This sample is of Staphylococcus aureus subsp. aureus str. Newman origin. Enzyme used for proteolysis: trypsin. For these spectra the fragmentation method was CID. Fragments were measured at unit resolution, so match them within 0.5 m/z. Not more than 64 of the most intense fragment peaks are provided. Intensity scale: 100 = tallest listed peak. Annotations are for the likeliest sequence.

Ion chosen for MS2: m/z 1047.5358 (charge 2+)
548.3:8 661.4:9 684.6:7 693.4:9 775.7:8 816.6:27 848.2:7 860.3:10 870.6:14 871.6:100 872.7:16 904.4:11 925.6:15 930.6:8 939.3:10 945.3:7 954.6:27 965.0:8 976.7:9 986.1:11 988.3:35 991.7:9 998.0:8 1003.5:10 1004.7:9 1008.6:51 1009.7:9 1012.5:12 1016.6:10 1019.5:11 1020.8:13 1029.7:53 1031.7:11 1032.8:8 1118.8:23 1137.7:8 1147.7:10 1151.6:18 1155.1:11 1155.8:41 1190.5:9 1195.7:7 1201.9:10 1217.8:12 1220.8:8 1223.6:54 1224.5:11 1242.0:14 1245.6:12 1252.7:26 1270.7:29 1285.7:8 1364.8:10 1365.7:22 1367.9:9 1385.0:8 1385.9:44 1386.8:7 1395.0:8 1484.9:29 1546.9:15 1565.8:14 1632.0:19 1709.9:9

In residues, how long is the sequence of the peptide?
Peptide length = 17 residues.

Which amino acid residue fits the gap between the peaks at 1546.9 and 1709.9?
Taking the difference yields 163.0, in agreement with tyrosine (Y), residue mass 163.1.

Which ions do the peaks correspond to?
{"y4": 548.3, "y5": 661.4, "y11-H2O²⁺": 684.6, "y11²⁺": 693.4, "y13²⁺": 816.6, "y7": 871.6, "y7 13C": 872.7, "y15²⁺": 954.6, "y8": 1008.6, "y8 13C": 1009.7, "y9-H2O": 1137.7, "y9": 1155.8, "a10": 1195.7, "b10": 1223.6, "b10 13C": 1224.5, "y10": 1270.7, "y11": 1385.9, "y11 13C": 1386.8, "y12": 1484.9, "b13": 1546.9, "y13": 1632.0, "b14": 1709.9}

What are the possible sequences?
ADYIFVDDFHPLIYTVR[Label:13C(6)15N(4)]
Confidence: 0.99

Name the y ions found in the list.
y4, y5, y7, y8, y9, y10, y11, y12, y13 and y15.